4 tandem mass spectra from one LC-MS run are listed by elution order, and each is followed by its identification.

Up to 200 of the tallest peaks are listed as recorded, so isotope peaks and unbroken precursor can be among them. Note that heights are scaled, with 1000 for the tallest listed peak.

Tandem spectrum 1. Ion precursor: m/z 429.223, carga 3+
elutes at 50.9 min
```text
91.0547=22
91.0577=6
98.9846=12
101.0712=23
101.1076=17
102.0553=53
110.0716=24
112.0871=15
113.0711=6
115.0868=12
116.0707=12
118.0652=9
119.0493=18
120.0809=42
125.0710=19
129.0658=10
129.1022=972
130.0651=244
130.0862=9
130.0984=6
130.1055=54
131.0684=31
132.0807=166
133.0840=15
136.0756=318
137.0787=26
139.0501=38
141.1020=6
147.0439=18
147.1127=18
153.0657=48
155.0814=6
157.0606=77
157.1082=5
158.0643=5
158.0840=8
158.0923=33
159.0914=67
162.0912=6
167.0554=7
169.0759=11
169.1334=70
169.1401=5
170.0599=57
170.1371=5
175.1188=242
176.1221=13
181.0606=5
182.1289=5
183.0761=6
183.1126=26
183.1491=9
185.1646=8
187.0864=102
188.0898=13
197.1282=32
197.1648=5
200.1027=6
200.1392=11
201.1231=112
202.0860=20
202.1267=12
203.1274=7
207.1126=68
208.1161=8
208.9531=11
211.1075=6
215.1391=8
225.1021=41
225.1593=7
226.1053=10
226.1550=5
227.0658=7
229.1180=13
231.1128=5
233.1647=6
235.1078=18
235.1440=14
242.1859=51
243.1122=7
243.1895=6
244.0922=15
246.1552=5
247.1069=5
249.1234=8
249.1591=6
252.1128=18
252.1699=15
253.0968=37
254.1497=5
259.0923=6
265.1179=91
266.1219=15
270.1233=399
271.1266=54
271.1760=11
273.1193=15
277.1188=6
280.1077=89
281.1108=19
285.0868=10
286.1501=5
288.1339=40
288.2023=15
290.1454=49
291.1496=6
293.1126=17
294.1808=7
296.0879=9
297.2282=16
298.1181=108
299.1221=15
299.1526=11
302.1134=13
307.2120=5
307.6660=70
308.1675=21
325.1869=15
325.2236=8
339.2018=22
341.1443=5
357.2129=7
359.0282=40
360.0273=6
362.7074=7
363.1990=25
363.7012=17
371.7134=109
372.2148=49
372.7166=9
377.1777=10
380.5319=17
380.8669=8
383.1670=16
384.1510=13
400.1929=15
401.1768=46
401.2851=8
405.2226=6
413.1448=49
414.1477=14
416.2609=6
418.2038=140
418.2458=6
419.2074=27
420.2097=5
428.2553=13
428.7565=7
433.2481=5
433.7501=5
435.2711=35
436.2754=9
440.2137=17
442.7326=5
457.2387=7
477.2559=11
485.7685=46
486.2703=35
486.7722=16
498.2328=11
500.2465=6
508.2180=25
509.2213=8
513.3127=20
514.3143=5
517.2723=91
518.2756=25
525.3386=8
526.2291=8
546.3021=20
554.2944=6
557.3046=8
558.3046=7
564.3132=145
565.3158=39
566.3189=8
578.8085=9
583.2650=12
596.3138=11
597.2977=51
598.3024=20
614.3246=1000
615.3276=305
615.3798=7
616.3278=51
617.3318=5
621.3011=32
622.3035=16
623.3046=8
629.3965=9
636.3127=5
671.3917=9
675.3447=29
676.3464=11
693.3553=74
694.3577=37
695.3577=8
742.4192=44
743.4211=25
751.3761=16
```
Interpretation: EWDLKPVQDR
Certainty: near certain, 99%
Mods: none
Precursor neutral mass: 1284.647 Da
Fragment assignments: y5 (614.32), y5 M+1 (615.33), y1 (175.12), y3 (418.20), y6(2+) (371.71), b2-H2O (298.12), y4 (517.27), y5(2+) (307.67), immonium W (159.09), a1 (102.06), y5-NH3 (597.30), y5 M+2 (616.33), y6(2+) M+1 (372.21), b3-H2O (413.14), y2 (290.15), y3-NH3 (401.18), y8(2+) (485.77), y6 (742.42), a2 (288.13), y8(2+) M+1 (486.27), y1-NH3 (158.09), y3 M+1 (419.21), y4 M+1 (518.28), y6 M+1 (743.42), y6-NH3(2+) (363.20), immonium Q (101.07), y5(2+) M+1 (308.17), y5-NH3 M+1 (598.30), internal PVQD (440.21), immonium K (101.11), y6-NH3(2+) M+1 (363.70), b6-H2O (751.38), y8(2+) M+2 (486.77), internal PVQ (325.19), y3-H2O (400.19), b2-H2O M+1 (299.12), y2-NH3 (273.12), immonium R-NH3 (112.09), b3-H2O M+1 (414.15), y1 M+1 (176.12), y5-H2O (596.31), y8-NH3(2+) (477.26), y5-NH3(2+) (299.15), y6(2+) M+2 (372.72), y9(2+) (578.81), b4-H2O (526.23), internal KPV (325.22), y6-H2O(2+) (362.71), internal DLK (357.21), y2 M+1 (291.15), y4-NH3 (500.25), y5 M+3 (617.33), y3 M+2 (420.21), y1-H2O (157.11)

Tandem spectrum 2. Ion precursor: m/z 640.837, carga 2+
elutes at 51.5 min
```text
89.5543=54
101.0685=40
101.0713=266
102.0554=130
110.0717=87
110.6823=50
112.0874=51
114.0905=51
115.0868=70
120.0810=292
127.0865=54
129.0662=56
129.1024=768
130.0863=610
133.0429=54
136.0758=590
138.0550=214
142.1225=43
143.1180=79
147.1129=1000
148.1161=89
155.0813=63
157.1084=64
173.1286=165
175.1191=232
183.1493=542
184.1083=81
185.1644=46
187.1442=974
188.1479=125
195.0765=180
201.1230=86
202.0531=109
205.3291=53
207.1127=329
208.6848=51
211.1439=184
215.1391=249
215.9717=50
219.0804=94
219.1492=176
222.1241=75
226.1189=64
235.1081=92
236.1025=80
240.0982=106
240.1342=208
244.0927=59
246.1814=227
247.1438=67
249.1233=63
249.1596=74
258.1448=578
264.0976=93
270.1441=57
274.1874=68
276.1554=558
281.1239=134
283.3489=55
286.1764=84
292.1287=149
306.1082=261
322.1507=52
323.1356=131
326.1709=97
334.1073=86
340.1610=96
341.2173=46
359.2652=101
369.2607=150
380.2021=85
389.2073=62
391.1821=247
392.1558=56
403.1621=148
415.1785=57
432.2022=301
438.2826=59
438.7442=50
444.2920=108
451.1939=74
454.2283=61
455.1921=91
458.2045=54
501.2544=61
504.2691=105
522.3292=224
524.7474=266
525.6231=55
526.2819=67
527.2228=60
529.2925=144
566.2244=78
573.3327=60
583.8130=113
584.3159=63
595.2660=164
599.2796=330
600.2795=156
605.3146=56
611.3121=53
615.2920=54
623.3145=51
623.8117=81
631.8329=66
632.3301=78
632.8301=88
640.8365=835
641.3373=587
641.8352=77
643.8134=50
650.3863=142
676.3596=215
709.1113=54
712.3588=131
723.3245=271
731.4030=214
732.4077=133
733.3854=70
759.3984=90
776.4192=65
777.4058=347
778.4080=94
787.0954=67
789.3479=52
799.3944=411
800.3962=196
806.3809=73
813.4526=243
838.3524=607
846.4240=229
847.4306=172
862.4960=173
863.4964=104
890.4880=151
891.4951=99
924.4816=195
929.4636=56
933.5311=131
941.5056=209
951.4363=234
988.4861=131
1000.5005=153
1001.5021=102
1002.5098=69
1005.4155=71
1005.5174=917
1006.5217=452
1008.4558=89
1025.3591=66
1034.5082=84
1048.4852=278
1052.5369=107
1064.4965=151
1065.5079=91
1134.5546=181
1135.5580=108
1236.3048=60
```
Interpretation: RIVC[+57.0215]FTIDEK
Certainty: near certain, 99%
Mods: carbamidomethylation on C4
Protein match: Sarcosine dehydrogenase, mitochondrial (sardh, A0A8C4NZ72)
Precursor neutral mass: 1279.659 Da
Fragment assignments: y1 (147.11), b8 (1005.52), precursor(2+) (640.84), y1-H2O (129.10), y1-NH3 (130.09), precursor(2+) M+1 (641.34), y2-H2O (258.14), y2 (276.16), b8 M+1 (1006.52), b6 (777.41), immonium F (120.08), y3 (391.18), b5 (676.36), b9 (1134.55), a7 (862.50), b7 (890.49), b3 (369.26), b4 (529.29), b8-NH3 (988.49), immonium E (102.06), b9 M+1 (1135.56), y4 (504.27), a7 M+1 (863.50), b7 M+1 (891.50), b6 M+1 (778.41), b6-H2O (759.40), y1 M+1 (148.12), precursor-H2O(2+) M+2 (632.83), b6-H2O(2+) (380.20), precursor-H2O(2+) M+1 (632.33), precursor(2+) M+2 (641.84), precursor-H2O(2+) (631.83), b6(2+) (389.21), y5 (605.31), immonium C(cam) (133.04), immonium R-NH3 (112.09)
Probable second peptide in the scan: AYPIDQYPC[+57.0215]R/2 at m/z 641.80, with y1 (175.12), b2 (235.11), y3 (432.20), y4 (595.27), y5 (723.32), y6 (838.35), y7 (951.44), y8 (1048.49)

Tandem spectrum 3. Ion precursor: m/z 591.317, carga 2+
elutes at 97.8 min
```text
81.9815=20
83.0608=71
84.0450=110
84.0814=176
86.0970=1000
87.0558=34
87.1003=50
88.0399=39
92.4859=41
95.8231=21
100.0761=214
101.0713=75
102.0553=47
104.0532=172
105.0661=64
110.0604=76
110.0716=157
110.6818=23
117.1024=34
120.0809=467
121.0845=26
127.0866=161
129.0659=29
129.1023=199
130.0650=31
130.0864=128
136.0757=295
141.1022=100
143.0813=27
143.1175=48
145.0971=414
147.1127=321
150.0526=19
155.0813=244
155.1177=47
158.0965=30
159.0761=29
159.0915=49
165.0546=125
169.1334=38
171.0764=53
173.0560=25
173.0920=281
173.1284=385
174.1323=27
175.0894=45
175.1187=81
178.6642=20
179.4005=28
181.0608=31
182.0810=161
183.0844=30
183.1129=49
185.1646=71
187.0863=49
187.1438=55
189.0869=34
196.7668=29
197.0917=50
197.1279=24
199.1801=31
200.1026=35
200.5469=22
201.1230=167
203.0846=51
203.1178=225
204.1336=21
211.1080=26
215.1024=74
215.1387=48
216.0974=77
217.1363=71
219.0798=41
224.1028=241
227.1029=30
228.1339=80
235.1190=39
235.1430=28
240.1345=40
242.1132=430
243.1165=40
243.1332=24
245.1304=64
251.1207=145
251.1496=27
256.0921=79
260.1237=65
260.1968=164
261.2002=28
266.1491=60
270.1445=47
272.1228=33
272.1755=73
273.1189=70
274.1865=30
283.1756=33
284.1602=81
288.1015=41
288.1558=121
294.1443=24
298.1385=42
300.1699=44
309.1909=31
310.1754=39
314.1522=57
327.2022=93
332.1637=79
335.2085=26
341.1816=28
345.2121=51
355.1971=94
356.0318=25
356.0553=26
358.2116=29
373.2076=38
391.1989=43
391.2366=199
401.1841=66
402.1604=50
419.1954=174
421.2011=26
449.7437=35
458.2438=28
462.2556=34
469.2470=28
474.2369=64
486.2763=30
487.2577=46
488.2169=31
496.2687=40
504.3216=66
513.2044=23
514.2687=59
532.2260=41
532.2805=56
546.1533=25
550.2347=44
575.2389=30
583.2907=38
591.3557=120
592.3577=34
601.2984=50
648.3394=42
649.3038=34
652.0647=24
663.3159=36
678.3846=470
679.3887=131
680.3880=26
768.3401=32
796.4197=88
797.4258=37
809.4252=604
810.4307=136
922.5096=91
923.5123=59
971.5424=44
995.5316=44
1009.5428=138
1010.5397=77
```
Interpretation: ATSLMSSLMIK
Certainty: near certain, 99%
Mods: none
Protein match: Putative monooxygenase p33MONOX (kiaa1191, A0A8C4F1X6)
Precursor neutral mass: 1180.619 Da
Fragment assignments: immonium L/I (86.10), y7 (809.43), y6 (678.38), b3-H2O (242.11), a2 (145.10), internal SL-CO (173.13), y1 (147.11), b2 (173.09), b2-H2O (155.08), y3 (391.24), y1-H2O (129.10), immonium K-NH3 (84.08), internal SLMS (419.20), immonium M (104.05), internal SL (201.12), y2 (260.20), y9 (1009.54), y7 M+1 (810.43), y6 M+1 (679.39), y1-NH3 (130.09), internal SSL (288.16), b4-H2O (355.20), y8 (922.51), internal SLM (332.16), y9 M+1 (1010.54), internal LM-CO (217.14), y4 (504.32), b3 (260.12), internal LM (245.13), y8 M+1 (923.51), internal SLM-H2O (314.15), internal TS-H2O (171.08), a4 (345.21), immonium L/I M+1 (87.10), internal SL-H2O (183.11), internal SSL-H2O (270.14), internal MS (219.08), y9-H2O(2+) (496.27), b3-H2O M+1 (243.12), b4 (373.21), internal TS (189.09), y2 M+1 (261.20), internal SL-CO M+1 (174.13), y6 M+2 (680.39)

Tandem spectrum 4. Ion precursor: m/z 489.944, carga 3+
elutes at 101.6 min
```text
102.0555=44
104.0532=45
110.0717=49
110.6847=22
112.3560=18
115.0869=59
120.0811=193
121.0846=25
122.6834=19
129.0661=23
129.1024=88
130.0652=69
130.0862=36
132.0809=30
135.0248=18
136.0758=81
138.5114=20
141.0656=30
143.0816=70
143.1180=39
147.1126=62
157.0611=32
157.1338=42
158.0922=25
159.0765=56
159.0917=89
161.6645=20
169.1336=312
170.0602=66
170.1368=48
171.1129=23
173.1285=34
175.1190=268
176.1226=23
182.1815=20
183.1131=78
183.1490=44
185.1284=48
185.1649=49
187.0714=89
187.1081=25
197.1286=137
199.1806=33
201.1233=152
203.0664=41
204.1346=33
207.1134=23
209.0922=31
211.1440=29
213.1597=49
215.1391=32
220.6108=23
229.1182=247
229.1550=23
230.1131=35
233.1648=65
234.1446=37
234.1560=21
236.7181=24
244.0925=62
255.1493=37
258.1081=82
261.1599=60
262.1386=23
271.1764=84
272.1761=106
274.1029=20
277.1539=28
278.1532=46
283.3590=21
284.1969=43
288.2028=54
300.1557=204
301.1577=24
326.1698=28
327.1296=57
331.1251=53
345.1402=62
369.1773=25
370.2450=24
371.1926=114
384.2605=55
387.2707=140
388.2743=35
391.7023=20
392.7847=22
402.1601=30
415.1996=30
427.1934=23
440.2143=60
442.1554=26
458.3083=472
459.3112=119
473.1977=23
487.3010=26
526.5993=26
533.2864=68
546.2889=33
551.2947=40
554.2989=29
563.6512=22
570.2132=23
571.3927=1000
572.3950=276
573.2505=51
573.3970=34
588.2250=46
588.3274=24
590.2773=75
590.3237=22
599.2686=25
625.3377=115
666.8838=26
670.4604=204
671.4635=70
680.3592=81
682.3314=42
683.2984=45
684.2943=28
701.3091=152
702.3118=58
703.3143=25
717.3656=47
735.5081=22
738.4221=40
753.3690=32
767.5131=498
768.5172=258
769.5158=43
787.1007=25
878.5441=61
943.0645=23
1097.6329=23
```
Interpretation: IDAASDQPVLAVLR
Certainty: near certain, 99%
Mods: none
Precursor neutral mass: 1466.810 Da
Fragment assignments: y5 (571.39), y7 (767.51), y4 (458.31), internal PV-CO (169.13), y5 M+1 (572.40), y1 (175.12), y7 M+1 (768.52), b2 (229.12), y6 (670.46), b3 (300.16), b7 (701.31), a2 (201.12), y3 (387.27), internal PV (197.13), y4 M+1 (459.31), b4 (371.19), internal DA (187.07), y2-NH3 (271.18), internal DAA (258.11), y6 M+1 (671.46), internal AA (143.08), internal DAAS (345.14), internal DQ (244.09), y8-NH3 (878.54), b5-H2O (440.21), internal AA-CO (115.09), b7 M+1 (702.31), internal AS (159.08), y7(2+) (384.26), y2 (288.20), internal SDQ (331.13), b6 (573.25), internal VL-CO (185.16), internal VL (213.16), internal LA (185.13), internal PV-CO M+1 (170.14), b7-H2O (683.30), internal VLA (284.20), y7 M+2 (769.52), internal LA-CO (157.13), internal SD (203.07), internal AV-CO (143.12), y3 M+1 (388.27), internal AAS (230.11), y5 M+2 (573.40), internal ASDQ (402.16), internal AS-H2O (141.07), y1-NH3 (158.09), b7 M+2 (703.31), y3-NH3 (370.25), b3 M+1 (301.16), y1 M+1 (176.12), internal AV (171.11), y10 (1097.63), internal ASD (274.10)

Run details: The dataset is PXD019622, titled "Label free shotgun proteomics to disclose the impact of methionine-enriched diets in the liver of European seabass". The sample was taken from Dicentrarchus labrax. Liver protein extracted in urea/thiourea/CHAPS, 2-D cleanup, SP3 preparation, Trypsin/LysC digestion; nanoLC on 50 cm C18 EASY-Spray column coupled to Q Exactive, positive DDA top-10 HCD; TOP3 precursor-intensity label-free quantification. The sample: material: liver; time: 85 days of feeding. Enzymatic digestion was performed using trypsin. Analysis was carried out on Q Exactive.